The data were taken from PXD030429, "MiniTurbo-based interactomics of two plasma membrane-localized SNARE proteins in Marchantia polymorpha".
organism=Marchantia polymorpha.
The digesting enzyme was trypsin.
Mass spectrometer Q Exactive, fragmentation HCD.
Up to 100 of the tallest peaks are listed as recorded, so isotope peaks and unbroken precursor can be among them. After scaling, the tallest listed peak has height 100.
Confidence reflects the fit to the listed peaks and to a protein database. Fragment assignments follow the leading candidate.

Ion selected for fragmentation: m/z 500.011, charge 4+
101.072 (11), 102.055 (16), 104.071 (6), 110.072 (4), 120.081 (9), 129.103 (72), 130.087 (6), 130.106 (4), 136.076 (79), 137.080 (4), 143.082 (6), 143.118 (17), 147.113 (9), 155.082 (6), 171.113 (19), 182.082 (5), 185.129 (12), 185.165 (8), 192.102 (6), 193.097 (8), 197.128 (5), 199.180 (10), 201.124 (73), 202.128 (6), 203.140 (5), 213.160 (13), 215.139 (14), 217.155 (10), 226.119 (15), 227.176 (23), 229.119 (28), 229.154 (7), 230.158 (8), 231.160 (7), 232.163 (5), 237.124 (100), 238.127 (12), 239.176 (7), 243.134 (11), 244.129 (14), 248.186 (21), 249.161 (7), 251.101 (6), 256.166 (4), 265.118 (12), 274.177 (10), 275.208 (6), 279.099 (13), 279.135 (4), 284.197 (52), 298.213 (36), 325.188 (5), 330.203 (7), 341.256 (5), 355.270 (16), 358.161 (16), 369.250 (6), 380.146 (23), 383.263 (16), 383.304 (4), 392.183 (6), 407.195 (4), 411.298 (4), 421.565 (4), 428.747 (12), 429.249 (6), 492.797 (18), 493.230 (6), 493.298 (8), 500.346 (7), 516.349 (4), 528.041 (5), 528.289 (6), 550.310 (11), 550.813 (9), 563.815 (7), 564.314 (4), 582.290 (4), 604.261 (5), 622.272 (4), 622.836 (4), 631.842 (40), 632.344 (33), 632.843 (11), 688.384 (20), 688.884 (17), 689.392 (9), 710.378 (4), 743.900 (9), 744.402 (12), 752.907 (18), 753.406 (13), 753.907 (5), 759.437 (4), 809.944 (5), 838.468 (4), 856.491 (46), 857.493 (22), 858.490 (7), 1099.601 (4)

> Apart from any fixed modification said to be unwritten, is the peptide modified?
None.

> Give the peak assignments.
immonium Q (101.072) | immonium E (102.055) | y1-H2O (129.103) | y1-NH3 (130.087) | y1-H2O M+1 (130.106) | immonium Y (136.076) | immonium Y M+1 (137.080) | y1 (147.113) | a2 (237.124) | a2 M+1 (238.127) | b2 (265.118) | y2 (275.208) | int. DLE (358.161) | b3 (380.146) | int. YDL (392.183) | int. YDK (407.195) | y11^3+ (421.565) | y8^2+ (428.747) | y8^2+ M+1 (429.249) | y9^2+ (492.797) | b4 (493.230) | y9^2+ M+1 (493.298) | y4 (516.349) | y10^2+ (550.310) | y10^2+ M+1 (550.813) | int. PGGELQ (582.290) | b5-H2O (604.261) | b5 (622.272) | y11-H2O^2+ (622.836) | y11^2+ (631.842) | y11^2+ M+1 (632.344) | y11^2+ M+2 (632.843) | y12^2+ (688.384) | y12^2+ M+1 (688.884) | y12^2+ M+2 (689.392) | y13-H2O^2+ (743.900) | y13-H2O^2+ M+1 (744.402) | y13^2+ (752.907) | y13^2+ M+1 (753.406) | y13^2+ M+2 (753.907) | y7 (759.437) | y8 (856.491) | y8 M+1 (857.493) | y8 M+2 (858.490) | y10 (1099.601)

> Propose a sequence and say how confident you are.
TYDLEIYDKPGGELQKK (confident, 99%)

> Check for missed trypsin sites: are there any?
1 (after K16).

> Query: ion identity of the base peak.
At m/z 237.124: a2, corresponding to the first 2 residues (TY), charge 1+, minus CO.